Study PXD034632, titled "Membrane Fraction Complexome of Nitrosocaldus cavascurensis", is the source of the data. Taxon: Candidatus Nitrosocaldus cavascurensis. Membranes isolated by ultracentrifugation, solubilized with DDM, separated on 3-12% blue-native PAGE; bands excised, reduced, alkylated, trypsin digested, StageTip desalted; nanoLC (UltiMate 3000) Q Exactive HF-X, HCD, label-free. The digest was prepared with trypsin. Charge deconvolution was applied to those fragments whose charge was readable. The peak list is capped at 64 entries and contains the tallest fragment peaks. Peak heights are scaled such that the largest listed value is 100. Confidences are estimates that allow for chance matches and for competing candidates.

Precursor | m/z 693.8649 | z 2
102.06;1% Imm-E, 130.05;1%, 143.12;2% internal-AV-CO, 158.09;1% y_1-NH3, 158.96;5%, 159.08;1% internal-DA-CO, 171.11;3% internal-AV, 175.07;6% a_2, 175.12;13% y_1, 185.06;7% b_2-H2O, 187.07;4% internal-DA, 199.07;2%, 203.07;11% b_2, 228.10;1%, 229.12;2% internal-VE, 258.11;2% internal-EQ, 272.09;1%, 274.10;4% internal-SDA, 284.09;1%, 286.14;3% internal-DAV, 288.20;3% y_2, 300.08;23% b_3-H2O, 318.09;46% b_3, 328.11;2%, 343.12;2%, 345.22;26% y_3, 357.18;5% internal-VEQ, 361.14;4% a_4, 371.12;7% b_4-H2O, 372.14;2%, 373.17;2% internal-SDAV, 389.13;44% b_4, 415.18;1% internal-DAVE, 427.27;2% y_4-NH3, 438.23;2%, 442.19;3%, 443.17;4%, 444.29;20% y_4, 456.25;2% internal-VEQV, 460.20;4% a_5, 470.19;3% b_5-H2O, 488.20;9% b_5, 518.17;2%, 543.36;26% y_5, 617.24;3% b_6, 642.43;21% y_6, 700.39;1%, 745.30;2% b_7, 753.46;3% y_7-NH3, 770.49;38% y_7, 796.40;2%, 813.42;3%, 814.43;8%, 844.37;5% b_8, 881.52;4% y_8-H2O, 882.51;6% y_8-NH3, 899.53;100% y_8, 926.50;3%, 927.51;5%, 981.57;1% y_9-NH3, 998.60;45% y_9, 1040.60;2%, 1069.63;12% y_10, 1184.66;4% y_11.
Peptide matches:
  DSDAVEQVVVGLR (confidence 99%)
Calculated mass: 1385.7151 Da; Mass error: +0.1 ppm; Intensity explained: 91%; Backbone bonds with an ion: 11 of 12; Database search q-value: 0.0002; Protein match: Putative Surface associated S-layer protein (NCAV_0187, A0A2K5AP30); Taxon: Candidatus Nitrosocaldus